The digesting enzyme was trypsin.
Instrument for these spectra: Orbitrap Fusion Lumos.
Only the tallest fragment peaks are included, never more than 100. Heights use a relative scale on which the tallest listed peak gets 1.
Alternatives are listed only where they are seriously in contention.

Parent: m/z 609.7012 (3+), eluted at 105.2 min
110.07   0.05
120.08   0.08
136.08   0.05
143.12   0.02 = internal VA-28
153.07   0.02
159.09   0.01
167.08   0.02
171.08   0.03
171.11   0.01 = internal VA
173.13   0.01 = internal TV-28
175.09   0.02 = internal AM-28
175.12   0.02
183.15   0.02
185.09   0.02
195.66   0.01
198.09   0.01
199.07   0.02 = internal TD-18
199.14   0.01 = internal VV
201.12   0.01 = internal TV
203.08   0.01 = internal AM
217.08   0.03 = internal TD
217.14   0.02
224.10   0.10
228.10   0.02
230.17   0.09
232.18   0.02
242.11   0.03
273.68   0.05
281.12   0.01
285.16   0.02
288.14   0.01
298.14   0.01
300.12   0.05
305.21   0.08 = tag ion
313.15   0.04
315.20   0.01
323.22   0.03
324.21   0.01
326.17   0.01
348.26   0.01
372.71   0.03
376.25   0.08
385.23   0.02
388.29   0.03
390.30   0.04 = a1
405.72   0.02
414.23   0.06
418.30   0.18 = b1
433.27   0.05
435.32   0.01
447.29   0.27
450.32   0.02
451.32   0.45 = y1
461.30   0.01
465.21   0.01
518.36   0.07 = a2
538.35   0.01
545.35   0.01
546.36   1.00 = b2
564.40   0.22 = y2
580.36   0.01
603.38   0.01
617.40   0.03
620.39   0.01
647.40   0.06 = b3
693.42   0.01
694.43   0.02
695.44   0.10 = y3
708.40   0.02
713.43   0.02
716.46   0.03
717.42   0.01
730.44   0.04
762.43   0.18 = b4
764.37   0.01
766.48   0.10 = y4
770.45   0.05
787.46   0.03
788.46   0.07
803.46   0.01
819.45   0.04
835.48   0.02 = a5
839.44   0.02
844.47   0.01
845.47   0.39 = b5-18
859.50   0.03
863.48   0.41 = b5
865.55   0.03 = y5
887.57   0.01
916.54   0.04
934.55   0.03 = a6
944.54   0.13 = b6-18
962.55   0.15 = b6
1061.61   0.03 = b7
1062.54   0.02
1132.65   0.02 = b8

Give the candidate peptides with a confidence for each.
[TMTpro]-IQTDTVVAMLK[TMTpro]
Confidence: confident

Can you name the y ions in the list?
y1, y2, y3, y4 and y5.

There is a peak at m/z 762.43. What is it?
It is b4 at m/z 762.43: the first 4 residues (IQTD), charge 1+.

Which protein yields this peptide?
Porphobilinogen deaminase (Hmbs, P22907), residues 33 to 43.